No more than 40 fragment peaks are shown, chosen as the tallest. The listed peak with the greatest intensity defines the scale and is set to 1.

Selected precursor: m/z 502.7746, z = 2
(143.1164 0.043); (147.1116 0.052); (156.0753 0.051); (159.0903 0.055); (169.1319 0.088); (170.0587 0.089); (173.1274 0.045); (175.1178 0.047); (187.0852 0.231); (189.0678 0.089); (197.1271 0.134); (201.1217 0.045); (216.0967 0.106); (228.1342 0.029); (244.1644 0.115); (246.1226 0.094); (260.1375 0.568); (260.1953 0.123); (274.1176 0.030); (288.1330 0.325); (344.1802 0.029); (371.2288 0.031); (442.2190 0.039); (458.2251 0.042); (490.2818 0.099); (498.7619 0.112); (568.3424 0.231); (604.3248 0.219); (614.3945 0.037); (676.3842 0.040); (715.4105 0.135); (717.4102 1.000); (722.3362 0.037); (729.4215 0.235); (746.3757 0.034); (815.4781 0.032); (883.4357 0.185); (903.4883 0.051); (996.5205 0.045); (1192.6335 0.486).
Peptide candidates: {"TWLNTELK": "high"}
Mods: none
Elemental formula: C46H73N11O14
Error: +0.8 ppm
Cleavages seen: 6 of 7
Protein match: Nucleoprotein TPR (TPR, P12270)
Location: 195-202
Species: Homo sapiens
Measured neutral mass: 1003.535 Da
Specificity: one end was not made by the enzyme
Assigned peaks: [(717.4102, "y6"), (260.1375, "a2"), (288.1330, "b2"), (604.3248, "y5"), (260.1953, "y2"), (216.0967, "int NT"), (490.2818, "y4"), (159.0903, "immonium W"), (147.1116, "y1"), (903.4883, "y7"), (458.2251, "int LNTE"), (371.2288, "y3-18"), (228.1342, "int LN"), (344.1802, "int TEL")]

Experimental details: Derived from Homo sapiens. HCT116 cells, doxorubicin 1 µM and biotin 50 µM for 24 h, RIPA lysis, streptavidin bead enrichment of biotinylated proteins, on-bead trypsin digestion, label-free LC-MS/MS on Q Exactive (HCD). The sample: strain: HCT116; material: cells; treatment: doxorubicin and biotin; dose: doxorubicin 1 µM; biotin 50 µM; time: 24 h; medium: McCoy's 5A with dialyzed FBS; extract: streptavidin enrichment of biotinylated proteins. Digestion was done with trypsin. Tandem mass spectra were obtained on Q Exactive. Fragment peaks have been charge-reduced to 1+ wherever their charge could be determined.